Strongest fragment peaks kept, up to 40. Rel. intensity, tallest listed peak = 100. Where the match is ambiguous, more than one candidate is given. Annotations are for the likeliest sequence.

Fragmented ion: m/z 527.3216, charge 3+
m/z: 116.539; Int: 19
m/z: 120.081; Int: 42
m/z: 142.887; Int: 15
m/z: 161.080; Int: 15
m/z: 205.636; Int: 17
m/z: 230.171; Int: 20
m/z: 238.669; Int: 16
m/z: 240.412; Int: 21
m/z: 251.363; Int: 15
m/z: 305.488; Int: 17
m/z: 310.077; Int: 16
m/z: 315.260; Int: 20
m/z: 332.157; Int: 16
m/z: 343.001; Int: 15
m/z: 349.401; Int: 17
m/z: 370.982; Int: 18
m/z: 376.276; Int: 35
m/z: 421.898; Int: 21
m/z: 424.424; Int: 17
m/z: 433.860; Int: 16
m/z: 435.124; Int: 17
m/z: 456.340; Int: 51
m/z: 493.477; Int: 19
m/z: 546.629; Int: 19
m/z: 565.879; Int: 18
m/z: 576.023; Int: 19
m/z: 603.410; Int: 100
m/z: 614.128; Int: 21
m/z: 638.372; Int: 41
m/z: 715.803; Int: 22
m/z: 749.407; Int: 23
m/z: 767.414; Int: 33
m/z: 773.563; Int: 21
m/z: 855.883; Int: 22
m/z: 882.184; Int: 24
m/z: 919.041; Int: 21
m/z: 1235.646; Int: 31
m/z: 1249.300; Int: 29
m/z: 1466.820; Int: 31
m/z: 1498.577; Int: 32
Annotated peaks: 376.276 (y1 +K(tmt)) | 638.372 (y3 +FD) | 767.414 (y4 +E) | 456.340 (b2 +(tmt)-II) | 603.410 (b3 +F) | 749.407 (y4-H2O) | 315.260 (a1) | 120.081 (immonium F) | 230.171 (intact tag)
Proposed peptide: (tmt)-IIFPLEFDK(tmt)
Posterior probability: 98%
Precursor mass error: +0.2 ppm; Explained intensity: 37%; Observed mass: 1578.943 Da

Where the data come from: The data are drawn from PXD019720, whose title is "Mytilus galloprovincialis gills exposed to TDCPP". This one is from Mytilus galloprovincialis. Recorded for this sample: run type: fraction series; material: gills; mixed conditions: control, solvent control (acetone) and TDCPP 10 µg/L at 7 and 28 days; extract: high pH reversed-phase peptide fraction; fraction: fraction 7. Protease for the digest: trypsin. Which instrument? LTQ Orbitrap Elite.